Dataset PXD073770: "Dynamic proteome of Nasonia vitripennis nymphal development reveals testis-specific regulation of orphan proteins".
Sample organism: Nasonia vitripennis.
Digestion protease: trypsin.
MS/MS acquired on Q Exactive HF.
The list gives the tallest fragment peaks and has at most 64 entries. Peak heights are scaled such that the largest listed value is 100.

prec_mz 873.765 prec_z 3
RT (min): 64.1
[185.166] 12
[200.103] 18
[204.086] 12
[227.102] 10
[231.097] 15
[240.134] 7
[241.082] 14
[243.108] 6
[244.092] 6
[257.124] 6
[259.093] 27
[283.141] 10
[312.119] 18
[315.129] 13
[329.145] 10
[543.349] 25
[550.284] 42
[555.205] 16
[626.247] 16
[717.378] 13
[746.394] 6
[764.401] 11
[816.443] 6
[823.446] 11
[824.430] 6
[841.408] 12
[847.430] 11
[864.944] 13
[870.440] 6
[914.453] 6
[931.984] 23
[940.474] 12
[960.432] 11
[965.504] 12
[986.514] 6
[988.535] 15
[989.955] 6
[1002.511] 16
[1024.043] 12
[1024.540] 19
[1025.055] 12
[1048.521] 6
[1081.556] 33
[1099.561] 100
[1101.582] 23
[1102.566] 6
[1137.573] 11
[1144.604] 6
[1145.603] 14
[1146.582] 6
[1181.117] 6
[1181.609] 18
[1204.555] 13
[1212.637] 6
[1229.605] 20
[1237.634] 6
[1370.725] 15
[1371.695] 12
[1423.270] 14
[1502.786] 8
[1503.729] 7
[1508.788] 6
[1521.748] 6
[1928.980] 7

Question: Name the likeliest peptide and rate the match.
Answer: EEAQDAINQLHGTIPEGGSEPLSVK
Match confidence: 99%

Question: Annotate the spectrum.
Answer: y5 = 543.35 | y8 = 816.44 | y10 = 1002.51 | y11 = 1099.56 | y11++ = 550.28 | y12 = 1212.64 | y14 = 1370.73 | y18++ = 931.98 | y19++ = 988.54 | y20++ = 1024.04 | y21++ = 1081.56 | b2 = 259.09 | b2-H2O = 241.08 | b3-H2O = 312.12 | b5-H2O = 555.21 | b6-H2O = 626.25 | a2 = 231.10 | internal AQ = 200.10 | internal PE = 227.10 | internal NQ = 243.11 | internal QD = 244.09 | internal AQD = 315.13 | internal EAQ = 329.15 | y20++ isotope = 1024.54